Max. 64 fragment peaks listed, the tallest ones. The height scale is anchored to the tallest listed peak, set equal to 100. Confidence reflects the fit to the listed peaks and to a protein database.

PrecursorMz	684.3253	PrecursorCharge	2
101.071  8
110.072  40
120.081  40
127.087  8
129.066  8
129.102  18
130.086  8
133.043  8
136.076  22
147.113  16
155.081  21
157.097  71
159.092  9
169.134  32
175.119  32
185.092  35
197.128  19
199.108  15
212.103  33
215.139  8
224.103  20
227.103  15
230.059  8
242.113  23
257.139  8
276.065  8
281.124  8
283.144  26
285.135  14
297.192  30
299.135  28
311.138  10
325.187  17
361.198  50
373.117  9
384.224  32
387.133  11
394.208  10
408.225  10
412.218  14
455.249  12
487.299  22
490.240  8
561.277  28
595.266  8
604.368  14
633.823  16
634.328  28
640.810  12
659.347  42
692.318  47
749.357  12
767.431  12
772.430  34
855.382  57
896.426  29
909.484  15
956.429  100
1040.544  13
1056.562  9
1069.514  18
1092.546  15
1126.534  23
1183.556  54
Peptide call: SPGGLTYMAEWR
Est. probability: 0.99
PTMs: none
Molecular formula: C61H90N16O18S
Calculated mass: 1366.6340 Da
Backbone bonds with an ion: 11 of 11
Measured neutral mass: 1366.636 Da
Order not fixed by the main ion series: none
Fragment ions:
- 127.087: int. PG-CO
- 136.076: immonium Y
- 155.081: int. PG
- 157.097: a2
- 159.092: immonium W
- 175.119: y1
- 185.092: b2
- 197.128: int. LT-H2O
- 212.103: int. PGG
- 215.139: int. LT
- 224.103: b3-H2O
- 242.113: b3
- 281.124: b4-H2O
- 299.135: b4
- 325.187: int. PGGL
- 361.198: y2
- 384.224: a5
- 394.208: b5-H2O
- 412.218: b5
- 490.240: y3
- 561.277: y4
- 640.810: y11(2+)
- 692.318: y5
- 855.382: y6
- 956.429: y7
- 1069.514: y8
- 1126.534: y9
- 1183.556: y10

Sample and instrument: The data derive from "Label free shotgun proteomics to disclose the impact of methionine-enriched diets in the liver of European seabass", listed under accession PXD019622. Sampled organism(s): Dicentrarchus labrax. Conditions of this sample: material: liver; time: 85 days of feeding. Enzymatic digestion was performed using trypsin. Acquisition instrument: Q Exactive.